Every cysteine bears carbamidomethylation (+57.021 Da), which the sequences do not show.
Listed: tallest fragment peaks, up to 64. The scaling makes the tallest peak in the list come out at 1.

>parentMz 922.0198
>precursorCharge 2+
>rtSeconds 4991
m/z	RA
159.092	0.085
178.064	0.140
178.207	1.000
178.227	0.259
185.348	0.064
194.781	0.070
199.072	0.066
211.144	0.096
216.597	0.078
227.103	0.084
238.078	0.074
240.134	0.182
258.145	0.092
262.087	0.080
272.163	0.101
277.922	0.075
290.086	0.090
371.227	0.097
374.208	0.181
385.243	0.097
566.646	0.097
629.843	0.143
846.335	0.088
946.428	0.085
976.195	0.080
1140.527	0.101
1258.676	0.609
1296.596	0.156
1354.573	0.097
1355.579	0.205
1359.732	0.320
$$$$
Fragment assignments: {"y11": 1258.676, "y11^2": 629.843, "y12 +T": 1359.732, "b3 +VSA": 258.145, "b4 +L": 371.227, "b3-18": 240.134, "SALL internal": 385.243, "imm. W": 159.092}
Best candidate: VSALLTPAEQTGTWKLK 90%
Modified residues: none; Molecular formula: C84H139N21O25; Precursor mass error: -0.0 ppm; Neutral mass: 1842.025 Da

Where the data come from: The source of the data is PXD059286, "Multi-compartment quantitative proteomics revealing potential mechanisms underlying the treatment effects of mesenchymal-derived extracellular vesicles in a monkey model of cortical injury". The sample was obtained from Macaca mulatta. High Select depletion of abundant plasma proteins, detergent-cocktail extraction, precipitation and on-pellet trypsin digestion (SEPOD); nano-LC on 65 cm CSH C18 column, 180 min gradient, Orbitrap Fusion Lumos DDA, 240k MS1, HCD MS2 in Orbitrap. Sample details: material: depleted plasma; health: cortical injury of primary motor cortex; time: 14 days after injury (before second infusion). Digested with trypsin. The measurements used Orbitrap Fusion Lumos as the mass spectrometer and HCD for fragmentation.